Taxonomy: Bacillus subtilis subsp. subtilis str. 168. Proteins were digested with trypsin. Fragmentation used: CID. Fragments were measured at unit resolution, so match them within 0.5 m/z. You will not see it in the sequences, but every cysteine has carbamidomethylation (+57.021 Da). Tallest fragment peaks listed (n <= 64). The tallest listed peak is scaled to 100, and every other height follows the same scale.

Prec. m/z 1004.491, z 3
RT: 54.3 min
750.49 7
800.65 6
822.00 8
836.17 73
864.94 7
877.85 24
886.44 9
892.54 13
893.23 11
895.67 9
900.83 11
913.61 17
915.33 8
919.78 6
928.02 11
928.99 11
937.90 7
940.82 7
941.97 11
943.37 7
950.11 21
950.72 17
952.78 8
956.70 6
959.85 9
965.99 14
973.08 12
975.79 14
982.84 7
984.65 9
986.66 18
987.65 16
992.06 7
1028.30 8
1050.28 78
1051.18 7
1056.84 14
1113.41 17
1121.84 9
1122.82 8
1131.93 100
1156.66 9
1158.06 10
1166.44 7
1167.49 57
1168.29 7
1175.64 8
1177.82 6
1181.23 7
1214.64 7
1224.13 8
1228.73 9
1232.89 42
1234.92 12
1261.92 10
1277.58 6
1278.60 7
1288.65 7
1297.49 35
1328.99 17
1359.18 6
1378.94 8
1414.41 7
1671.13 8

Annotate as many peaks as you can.
1131.93 is y20^2 | 1050.28 is y19^2 | 836.17 is y15^2 | 1167.49 is y21^2 | 1232.89 is y22^2 | 1297.49 is y23^2 | 950.11 is y17^2 | 1113.41 is b10 | 913.61 is b8 or y24-H2O^3 | 892.54 is y16^2 | 1158.06 is y21-H2O^2 | 1156.66 is y10-H2O | 984.65 is b9 | 1378.94 is y24^2 | 1671.13 is y15 | 943.37 is y25^3 | 1414.41 is y25^2 | 750.49 is b7 | 800.65 is y7

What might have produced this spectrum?
LAAYEMAYAEDIPVNVSMNEAIELAKR
Estimated probability: 0.99
Competing matches: none

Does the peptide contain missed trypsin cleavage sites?
1 found, after K26.

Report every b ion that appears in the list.
b7, b9 and b10.